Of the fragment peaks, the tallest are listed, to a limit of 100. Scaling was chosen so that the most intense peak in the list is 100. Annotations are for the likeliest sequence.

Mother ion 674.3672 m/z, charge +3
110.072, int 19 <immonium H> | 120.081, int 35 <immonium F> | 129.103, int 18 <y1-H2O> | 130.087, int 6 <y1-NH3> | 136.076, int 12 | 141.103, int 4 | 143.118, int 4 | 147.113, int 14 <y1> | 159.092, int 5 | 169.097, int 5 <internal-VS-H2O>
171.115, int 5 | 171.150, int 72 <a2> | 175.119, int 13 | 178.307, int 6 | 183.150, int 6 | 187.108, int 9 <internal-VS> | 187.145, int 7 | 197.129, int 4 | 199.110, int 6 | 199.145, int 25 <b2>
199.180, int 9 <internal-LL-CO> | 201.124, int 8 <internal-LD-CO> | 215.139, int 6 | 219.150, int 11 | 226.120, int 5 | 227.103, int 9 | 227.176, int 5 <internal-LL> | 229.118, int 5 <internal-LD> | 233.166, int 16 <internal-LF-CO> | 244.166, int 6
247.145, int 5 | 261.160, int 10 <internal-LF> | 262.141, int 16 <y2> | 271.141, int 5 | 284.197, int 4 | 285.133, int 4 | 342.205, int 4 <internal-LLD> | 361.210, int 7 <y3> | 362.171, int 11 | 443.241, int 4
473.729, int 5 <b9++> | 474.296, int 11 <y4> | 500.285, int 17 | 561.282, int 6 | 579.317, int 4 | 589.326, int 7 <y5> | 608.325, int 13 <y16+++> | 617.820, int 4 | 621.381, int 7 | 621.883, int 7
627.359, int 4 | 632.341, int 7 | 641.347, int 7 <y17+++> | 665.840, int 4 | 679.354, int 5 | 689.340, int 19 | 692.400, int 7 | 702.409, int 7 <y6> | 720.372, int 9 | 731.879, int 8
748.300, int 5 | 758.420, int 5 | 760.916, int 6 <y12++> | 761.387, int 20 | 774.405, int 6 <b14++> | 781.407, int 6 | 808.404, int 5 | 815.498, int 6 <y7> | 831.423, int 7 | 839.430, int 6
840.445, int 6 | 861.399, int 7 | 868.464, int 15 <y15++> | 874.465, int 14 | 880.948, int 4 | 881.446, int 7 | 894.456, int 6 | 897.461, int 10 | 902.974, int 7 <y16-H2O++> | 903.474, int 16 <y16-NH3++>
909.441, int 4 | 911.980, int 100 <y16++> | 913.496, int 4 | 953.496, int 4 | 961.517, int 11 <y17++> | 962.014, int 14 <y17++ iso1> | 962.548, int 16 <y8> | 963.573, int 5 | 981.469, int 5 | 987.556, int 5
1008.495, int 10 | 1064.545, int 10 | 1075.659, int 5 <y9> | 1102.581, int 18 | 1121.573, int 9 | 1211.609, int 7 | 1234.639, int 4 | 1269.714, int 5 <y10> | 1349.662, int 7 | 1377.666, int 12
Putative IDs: {"VVSGGTHNH[+57.0215]LFLLDLVDK": "70%", "VVSGGTH[+57.0215]NHLFLLDLVDK": "20%"}
Positional isomers that this scan does not fully resolve.
Neutral mass: 2020.080 Da

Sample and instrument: Proteins were proteolysed with trypsin. Spectra were recorded on Orbitrap Fusion Lumos using HCD fragmentation.